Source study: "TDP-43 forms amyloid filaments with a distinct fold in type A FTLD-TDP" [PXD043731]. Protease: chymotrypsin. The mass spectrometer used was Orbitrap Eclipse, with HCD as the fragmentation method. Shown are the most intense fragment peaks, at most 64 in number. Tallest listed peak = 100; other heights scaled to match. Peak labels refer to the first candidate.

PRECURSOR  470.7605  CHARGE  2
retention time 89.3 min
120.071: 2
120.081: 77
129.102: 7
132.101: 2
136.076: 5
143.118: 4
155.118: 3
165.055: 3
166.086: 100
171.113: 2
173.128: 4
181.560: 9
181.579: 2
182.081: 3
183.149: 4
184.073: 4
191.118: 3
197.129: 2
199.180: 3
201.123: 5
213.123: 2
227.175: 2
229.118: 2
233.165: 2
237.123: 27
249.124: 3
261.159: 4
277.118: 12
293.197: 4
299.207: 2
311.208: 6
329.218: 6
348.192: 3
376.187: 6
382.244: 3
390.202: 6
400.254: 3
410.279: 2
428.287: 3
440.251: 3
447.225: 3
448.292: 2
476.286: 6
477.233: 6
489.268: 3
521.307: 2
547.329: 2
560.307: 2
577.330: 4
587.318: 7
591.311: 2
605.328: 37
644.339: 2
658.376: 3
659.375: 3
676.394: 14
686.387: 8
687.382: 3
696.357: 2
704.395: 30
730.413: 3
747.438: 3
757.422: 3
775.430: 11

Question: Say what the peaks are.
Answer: 166.086 [y1], 237.123 [y2], 329.218 [b3], 476.286 [b4], 605.328 [b5], 704.395 [b6], 775.430 [b7], 447.225 [y4-H2O], 311.208 [b3-H2O], 587.318 [b5-H2O], 686.387 [b6-H2O], 757.422 [b7-H2O], 448.292 [a4], 577.330 [a5], 747.438 [a7], 143.118 [internal VA-CO], 171.113 [internal VA], 173.128 [internal SI-CO], 201.123 [internal SI], 229.118 [internal EV], 233.165 [internal IF-CO], 249.124 [internal FE-CO], 261.159 [internal IF], 277.118 [internal FE], 348.192 [internal SIF], 376.187 [internal FEV], 390.202 [internal IFE], 477.233 [internal SIFE], 489.268 [internal IFEV], 120.081 [imm(F)]

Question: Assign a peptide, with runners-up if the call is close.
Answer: KSIFEVAF
Estimated confidence: 0.99

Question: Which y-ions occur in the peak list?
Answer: y1 and y2.

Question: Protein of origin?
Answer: Gap junction alpha-1 protein (GJA1, P17302), residues 162 to 169.

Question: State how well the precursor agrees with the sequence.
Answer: theoretical_mz=470.7606; error=-0.1 ppm.

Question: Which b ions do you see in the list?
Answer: b3, b4, b5, b6 and b7.